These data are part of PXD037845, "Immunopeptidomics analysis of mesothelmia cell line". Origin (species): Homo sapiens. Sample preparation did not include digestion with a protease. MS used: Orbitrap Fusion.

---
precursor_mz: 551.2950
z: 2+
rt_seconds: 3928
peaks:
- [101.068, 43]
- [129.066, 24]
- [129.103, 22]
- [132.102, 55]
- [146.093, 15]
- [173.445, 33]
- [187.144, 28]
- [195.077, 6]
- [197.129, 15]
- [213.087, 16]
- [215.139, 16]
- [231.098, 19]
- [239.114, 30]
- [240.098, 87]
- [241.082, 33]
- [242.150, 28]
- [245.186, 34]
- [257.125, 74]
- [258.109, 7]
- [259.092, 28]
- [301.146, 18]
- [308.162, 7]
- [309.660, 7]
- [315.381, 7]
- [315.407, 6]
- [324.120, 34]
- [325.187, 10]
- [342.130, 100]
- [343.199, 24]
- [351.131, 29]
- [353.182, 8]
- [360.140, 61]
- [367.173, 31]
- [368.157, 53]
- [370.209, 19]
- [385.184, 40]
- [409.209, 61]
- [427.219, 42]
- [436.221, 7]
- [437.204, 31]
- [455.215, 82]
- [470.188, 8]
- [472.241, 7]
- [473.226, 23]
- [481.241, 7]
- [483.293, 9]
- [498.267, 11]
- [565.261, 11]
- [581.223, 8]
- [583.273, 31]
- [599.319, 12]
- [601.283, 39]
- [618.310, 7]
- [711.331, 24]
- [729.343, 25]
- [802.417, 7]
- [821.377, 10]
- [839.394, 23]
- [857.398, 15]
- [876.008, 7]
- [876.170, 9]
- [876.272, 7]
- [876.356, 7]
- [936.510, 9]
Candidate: EETIQQQIL [99%]
Calculated monoisotopic mass: 1100.5714 Da
Precursor mass error: +3.7 ppm
Explained intensity: 44%
Backbone bonds with an ion: 7 of 8
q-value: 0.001
Species: Homo sapiens
Observed mass: 1100.575 Da
Order taken from the database: none
Fragment matches:
132.102 y1
231.098 a2
241.082 b2-H2O
245.186 y2
259.092 b2
325.187 internal TIQ-H2O
342.130 b3-H2O
343.199 internal TIQ
360.140 b3
370.209 internal IQQ
385.184 internal QQQ
455.215 b4-H2O
472.241 internal ETIQ
473.226 b4
483.293 y4-H2O
498.267 internal IQQQ
583.273 b5-H2O
601.283 b5
711.331 b6-H2O
729.343 b6
839.394 b7-H2O
857.398 b7